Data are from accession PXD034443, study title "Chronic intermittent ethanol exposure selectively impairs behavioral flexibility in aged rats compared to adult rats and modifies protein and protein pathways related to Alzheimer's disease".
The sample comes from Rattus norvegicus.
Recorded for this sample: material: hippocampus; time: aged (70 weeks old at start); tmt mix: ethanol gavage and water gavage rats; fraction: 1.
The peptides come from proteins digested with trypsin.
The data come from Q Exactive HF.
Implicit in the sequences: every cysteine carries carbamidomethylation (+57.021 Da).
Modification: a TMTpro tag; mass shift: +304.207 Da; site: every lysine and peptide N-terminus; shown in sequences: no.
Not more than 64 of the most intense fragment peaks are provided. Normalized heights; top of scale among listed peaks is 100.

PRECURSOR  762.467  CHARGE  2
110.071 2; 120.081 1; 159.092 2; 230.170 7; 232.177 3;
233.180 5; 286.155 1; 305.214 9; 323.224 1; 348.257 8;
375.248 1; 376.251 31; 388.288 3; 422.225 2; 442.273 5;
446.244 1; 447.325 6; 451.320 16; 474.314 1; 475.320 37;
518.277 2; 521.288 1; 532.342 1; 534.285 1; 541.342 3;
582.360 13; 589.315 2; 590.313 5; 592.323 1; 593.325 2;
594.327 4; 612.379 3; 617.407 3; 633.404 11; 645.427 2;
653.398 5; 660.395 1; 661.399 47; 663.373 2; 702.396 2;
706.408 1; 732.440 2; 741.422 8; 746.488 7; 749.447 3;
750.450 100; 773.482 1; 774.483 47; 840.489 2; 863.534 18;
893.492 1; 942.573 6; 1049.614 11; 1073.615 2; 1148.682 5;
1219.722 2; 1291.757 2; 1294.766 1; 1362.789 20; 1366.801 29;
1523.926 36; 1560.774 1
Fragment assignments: 451.320 -> y(1), 582.360 -> y(2), 653.398 -> y(3), 750.450 -> y(4), 863.534 -> y(5), 1049.614 -> y(6), 1148.682 -> y(7), 376.251 -> b(1), 475.320 -> b(2), 661.399 -> b(3), 774.483 -> b(4), 942.573 -> b(6), 1073.615 -> b(7), 732.440 -> y(4)-H2O, 348.257 -> a(1), 447.325 -> a(2), 633.404 -> a(3), 746.488 -> a(4), 1523.926 -> precursor, 286.155 -> int VW, 159.092 -> Imm-W, 305.214 -> cleaved tag
Best hit: AVWLPAMK, 0.99
Modifications: only the fixed ones; Explained intensity: 75%; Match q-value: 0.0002; Organism: Rattus norvegicus; Measured neutral mass: 1522.919 Da; Residues whose order the peaks leave open: none